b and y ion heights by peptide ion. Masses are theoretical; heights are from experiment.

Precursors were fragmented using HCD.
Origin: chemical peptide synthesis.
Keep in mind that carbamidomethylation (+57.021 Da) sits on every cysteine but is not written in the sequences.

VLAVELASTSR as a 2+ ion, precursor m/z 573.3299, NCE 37
175.12; 100 <y1>
213.16; 779 <b2>
262.15; 40 <y2>
284.20; 440 <b3>
363.20; 60 <y3>
383.27; 20 <b4>
450.23; 210 <y4>
512.31; 20 <b5>
521.27; 410 <y5>
634.35; 539 <y6>
763.39; 789 <y7>
862.46; 480 <y8>
933.50; 999 <y9>
1046.58; 90 <y10>

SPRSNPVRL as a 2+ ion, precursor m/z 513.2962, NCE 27
132.10; 60 <y1>
288.20; 70 <y2>
320.16; 260 <b6²⁺>
341.19; 100 <b3>
369.70; 70 <b7²⁺>
421.25; 220 <y7²⁺>
447.75; 999 <b8²⁺>
469.78; 170 <y8²⁺>
484.32; 270 <y4>
542.27; 490 <b5>
598.37; 160 <y5>
685.40; 480 <y6>
738.39; 400 <b7>

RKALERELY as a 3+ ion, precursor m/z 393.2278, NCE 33
143.11; 20 <b2²⁺>
178.62; 60 <b3²⁺>
182.08; 410 <y1>
235.17; 30 <b4²⁺>
285.20; 100 <b2>
356.24; 140 <b3>
377.74; 519 <b6²⁺>
442.26; 999 <b7²⁺>
469.32; 20 <b4>
498.80; 180 <b8²⁺>
580.31; 70 <y4>
598.37; 50 <b5>
709.35; 140 <y5>
822.44; 40 <y6>